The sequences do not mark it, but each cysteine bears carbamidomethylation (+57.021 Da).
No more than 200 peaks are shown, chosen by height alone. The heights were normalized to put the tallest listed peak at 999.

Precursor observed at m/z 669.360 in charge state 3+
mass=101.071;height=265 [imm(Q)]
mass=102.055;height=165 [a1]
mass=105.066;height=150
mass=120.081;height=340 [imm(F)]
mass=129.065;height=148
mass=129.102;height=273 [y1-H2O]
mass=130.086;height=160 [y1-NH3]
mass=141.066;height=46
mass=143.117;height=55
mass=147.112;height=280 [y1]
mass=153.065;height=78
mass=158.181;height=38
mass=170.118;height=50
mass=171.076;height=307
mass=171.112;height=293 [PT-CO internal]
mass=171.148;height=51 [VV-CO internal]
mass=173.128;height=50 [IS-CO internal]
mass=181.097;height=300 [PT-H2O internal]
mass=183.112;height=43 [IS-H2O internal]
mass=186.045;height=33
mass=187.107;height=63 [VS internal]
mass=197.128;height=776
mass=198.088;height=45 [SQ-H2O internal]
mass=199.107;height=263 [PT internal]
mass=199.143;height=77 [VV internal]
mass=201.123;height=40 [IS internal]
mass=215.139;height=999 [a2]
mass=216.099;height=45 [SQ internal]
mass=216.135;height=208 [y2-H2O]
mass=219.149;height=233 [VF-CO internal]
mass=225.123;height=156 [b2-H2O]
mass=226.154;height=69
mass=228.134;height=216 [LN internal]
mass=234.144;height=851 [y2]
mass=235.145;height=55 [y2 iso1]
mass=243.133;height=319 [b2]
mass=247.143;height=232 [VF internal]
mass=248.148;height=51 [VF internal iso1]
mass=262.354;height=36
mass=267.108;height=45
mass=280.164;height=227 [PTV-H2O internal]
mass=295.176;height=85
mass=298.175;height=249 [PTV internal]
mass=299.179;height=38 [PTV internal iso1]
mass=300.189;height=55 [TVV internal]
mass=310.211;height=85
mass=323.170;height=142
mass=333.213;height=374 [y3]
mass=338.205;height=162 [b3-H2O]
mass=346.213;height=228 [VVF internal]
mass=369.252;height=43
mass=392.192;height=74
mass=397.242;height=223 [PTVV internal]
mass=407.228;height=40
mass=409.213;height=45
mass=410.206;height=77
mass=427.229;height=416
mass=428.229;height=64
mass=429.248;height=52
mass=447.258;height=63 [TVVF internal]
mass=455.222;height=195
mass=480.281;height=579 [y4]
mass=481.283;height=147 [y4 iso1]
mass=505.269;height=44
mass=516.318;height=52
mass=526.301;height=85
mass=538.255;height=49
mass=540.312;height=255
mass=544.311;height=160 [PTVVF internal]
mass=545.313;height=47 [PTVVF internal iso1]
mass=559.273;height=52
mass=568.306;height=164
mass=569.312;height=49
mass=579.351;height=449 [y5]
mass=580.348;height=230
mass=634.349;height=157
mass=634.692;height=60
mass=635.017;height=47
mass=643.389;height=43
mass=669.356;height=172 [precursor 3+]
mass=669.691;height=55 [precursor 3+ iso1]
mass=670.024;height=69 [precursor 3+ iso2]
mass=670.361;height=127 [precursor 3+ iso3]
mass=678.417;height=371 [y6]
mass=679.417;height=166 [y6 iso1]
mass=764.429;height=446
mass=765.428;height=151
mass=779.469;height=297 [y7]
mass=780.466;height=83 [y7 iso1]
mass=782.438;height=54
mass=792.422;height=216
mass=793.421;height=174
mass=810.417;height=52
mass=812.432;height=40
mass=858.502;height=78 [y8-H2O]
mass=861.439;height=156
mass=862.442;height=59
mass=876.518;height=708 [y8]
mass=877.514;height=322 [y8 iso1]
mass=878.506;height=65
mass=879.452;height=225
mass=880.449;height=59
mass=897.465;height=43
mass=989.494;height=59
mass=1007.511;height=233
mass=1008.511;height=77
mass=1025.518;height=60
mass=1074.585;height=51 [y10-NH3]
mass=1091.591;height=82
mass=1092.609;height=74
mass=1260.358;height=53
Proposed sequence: ELLNSMNISQPTVVFVSK 99%
Formula: C89H148N22O28S
Theoretical neutral mass: 2005.0554 Da
Share of listed intensity explained: 63%
Bond coverage: 9 of 17

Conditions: The digest was prepared with trypsin. Measured on Q Exactive (HCD).